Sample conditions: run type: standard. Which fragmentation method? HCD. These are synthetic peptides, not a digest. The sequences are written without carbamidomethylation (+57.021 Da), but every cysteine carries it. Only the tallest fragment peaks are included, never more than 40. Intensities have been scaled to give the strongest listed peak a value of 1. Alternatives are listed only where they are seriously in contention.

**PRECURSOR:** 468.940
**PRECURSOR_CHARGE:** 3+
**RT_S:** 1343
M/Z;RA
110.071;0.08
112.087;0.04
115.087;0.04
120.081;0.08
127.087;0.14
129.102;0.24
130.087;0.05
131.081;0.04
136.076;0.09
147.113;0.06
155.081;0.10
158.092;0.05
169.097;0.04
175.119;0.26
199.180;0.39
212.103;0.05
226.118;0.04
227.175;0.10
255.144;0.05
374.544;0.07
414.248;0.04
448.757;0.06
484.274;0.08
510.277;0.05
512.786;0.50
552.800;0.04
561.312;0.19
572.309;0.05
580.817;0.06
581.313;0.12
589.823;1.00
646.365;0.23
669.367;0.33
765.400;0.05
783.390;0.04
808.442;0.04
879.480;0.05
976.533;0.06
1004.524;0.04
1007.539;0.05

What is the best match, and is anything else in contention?
LLGPGAARPASPAAR [99%]

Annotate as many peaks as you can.
589.823 (y13^2) | 512.786 (y11^2) | 199.180 (a2) | 669.367 (y7) | 175.119 (y1) | 646.365 (y14^2) | 561.312 (y12^2) | 127.087 (internal GP-28) | 581.313 (y13-17^2) | 155.081 (internal GP) | 227.175 (b2) | 484.274 (y10^2) | 374.544 (y12^3) | 448.757 (y9^2) | 580.817 (y13-18^2) | 879.480 (y9-17) | 212.103 (internal GPG) | 1007.539 (y11-17) | 572.309 (y6) | 158.092 (y1-17) | 414.248 (y4) | 552.800 (y12-17^2) | 169.097 (internal PA) | 112.087 (imm. R-17) | 226.118 (internal PGA) | 808.442 (y8-17)